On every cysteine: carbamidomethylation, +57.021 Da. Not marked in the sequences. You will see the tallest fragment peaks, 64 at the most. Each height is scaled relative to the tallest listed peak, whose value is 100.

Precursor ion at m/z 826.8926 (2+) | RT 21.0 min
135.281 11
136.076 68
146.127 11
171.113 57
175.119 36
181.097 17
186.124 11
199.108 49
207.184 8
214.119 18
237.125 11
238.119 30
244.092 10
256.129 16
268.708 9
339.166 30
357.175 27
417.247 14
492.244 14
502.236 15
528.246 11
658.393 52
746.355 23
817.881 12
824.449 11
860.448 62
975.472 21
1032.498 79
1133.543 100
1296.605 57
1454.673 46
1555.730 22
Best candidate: PTGTYTGDSDLQLER 0.99
Theoretical neutral mass: 1651.7689 Da
Error: +1.0 ppm
Intensity explained: 85%
Species: Toxoplasma gondii
Observed mass: 1651.771 Da
Cleavage: one end was not made by the enzyme
Order not shown by the fragments: S9-D10, L11-Q12, L13-E14
Annotation:
136.076	immonium Y
171.113	a(2)
175.119	y(1)
181.097	b(2)-H2O
199.108	b(2)
238.119	b(3)-H2O
256.129	b(3)
339.166	b(4)-H2O
357.175	b(4)
417.247	y(3)
502.236	b(5)-H2O
658.393	y(5)
817.881	p-H2O(2+)
860.448	y(7)
975.472	y(8)
1032.498	y(9)
1133.543	y(10)
1296.605	y(11)
1454.673	y(13)
1555.730	y(14)

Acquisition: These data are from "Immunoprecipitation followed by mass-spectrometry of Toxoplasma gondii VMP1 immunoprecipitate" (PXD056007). Sample organism: Toxoplasma gondii RH. Experimental condition: strain: RH TIR1; material: tachyzoites grown in human foreskin fibroblasts; genotype: VMP1 auxin-inducible degron, HA-tagged; treatment: no auxin (IAA); time: 48 h post-infection; extract: anti-HA immunoprecipitate. enzyme=trypsin. Acquisition: HCD on Q Exactive HF.